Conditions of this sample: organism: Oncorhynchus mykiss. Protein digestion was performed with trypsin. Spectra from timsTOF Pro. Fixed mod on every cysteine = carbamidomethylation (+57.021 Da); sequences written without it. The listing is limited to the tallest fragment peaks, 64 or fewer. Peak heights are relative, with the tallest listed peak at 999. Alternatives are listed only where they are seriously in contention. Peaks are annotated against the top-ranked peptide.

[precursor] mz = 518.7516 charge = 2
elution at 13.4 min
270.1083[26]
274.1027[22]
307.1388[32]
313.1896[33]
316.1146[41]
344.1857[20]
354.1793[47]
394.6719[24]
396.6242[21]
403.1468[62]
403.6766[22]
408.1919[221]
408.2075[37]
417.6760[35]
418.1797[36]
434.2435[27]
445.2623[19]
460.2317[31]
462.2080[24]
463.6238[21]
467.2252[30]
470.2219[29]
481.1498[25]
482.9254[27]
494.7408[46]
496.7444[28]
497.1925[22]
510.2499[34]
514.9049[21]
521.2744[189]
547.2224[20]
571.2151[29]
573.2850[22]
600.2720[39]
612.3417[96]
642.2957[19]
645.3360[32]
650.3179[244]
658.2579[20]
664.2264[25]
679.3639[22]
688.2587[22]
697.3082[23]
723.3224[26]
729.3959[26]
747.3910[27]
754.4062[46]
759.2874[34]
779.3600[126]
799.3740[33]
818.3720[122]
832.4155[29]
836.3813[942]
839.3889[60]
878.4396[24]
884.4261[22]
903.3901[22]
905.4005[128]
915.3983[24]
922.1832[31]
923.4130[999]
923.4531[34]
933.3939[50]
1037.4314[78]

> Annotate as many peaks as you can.
408.19 (y3), 521.27 (y4), 650.32 (y5), 779.36 (y6), 836.38 (y7), 923.41 (y8), 462.21 (y8^2), 818.37 (y7-18), 905.40 (y8-18), 274.10 (int. SGE), 316.11 (int. GEE), 403.15 (int. SGEE)

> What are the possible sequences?
LSGEEITCK
Confidence: almost certain, 99%